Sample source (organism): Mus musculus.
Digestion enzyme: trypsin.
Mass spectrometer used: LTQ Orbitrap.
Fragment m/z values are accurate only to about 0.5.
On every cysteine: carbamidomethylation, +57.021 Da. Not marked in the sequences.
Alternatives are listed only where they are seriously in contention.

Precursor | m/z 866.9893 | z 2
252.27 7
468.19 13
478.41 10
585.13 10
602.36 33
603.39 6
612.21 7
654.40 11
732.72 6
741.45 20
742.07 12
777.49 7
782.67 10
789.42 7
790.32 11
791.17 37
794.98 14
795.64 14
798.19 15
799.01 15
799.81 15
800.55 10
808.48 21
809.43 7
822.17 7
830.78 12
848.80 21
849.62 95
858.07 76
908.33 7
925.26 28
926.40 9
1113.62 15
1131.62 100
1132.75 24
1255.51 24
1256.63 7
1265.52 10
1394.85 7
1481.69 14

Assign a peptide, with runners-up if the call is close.
HNSEK[Label:13C(6)]PPEPVK[Label:13C(6)]PEVK[Label:13C(6)]
Estimated confidence: 0.99

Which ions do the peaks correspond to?
1131.62 y10, 858.07 p-18(2+), 791.17 b14(2+), 602.36 b5, 925.26 b8, 1132.75 y10+i, 1255.51 b11, 808.48 y7, 741.45 y13(2+) or b13(2+), 1113.62 y10-18, 1481.69 b13 or y13, 468.19 b4, 478.41 y4, 1265.52 y11, 585.13 b5-17, 926.40 b8+i, 612.21 y5, 789.42 y14-18(2+), 1256.63 b11+i, 809.43 y7+i, 908.33 b8-17, 252.27 y2, 1394.85 y12, 603.39 b5+i

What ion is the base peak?
The ion observed at m/z 1131.62 is y10. It represents the last 10 residues (PPEPVKPEVK), charge 1+.

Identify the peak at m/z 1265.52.
The peak at m/z 1265.52 is y11: the last 11 residues (KPPEPVKPEVK), charge 1+.